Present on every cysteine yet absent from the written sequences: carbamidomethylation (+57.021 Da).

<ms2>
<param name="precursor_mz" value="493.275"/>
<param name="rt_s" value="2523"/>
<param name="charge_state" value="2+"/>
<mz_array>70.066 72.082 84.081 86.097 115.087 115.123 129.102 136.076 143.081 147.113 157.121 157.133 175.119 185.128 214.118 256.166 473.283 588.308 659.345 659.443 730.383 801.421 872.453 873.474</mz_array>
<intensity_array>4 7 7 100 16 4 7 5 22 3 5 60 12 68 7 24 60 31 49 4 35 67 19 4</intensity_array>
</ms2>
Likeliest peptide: LAAAADGLQR, probability 0.98
Elemental formula: C41H72N14O14
Calculated mass: 984.5352 Da
Matched intensity: 92%
Bonds covered: 7 of 9
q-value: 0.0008
Precursor neutral mass: 984.535 Da
Residues the ladder does not order: G7-Q9
Marked peaks: imm(L/I) at 86.10, internal AA-28 at 115.09, internal AA at 143.08, a2 at 157.13, y1 at 175.12, b2 at 185.13, internal AAA at 214.12, b3 at 256.17, y4 at 473.28, y5 at 588.31, y6 at 659.35, y7 at 730.38, y8 at 801.42, y9 at 872.45

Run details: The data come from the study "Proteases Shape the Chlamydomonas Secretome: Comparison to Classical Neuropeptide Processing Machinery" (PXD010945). The sample material stems from Chlamydomonas reinhardtii. Experimental condition: material: soluble secretome of mating gametes; extract: SDS-PAGE gel slice, tryptic digest. The protein sample was treated with trypsin for digestion. Analysis was carried out on Orbitrap Fusion.